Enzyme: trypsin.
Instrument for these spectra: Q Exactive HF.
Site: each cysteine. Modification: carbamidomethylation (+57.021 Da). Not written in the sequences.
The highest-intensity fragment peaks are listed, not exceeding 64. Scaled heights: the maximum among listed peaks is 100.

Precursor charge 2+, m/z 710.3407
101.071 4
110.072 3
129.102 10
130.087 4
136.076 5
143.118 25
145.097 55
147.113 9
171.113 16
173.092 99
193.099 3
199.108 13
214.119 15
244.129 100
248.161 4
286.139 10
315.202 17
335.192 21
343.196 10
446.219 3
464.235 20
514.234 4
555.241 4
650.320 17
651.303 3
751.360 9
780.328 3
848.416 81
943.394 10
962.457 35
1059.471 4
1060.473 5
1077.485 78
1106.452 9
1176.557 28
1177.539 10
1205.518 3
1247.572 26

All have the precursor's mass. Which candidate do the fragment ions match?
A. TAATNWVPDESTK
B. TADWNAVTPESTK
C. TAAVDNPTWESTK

Candidate C. Matched fragment ions of the b and y series: 8 for A, 6 for B and 13 for C.

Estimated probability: 99%
Marked peaks: 129.10 = y1-H2O | 130.09 = y1-NH3 | 143.12 = internal AV-CO | 145.10 = a2 | 147.11 = y1 | 171.11 = internal AV | 173.09 = b2 | 199.11 = internal PT | 244.13 = b3 | 248.16 = y2 | 286.14 = internal AVD | 315.20 = a4 | 335.19 = y3 | 343.20 = b4 | 446.22 = y4-H2O | 464.24 = y4 | 555.24 = b6-NH3 | 650.32 = y5 | 651.30 = b7-H2O | 751.36 = y6 | 848.42 = y7 | 962.46 = y8 | 1059.47 = y9-H2O | 1060.47 = y9-H2O isotope | 1077.49 = y9 | 1176.56 = y10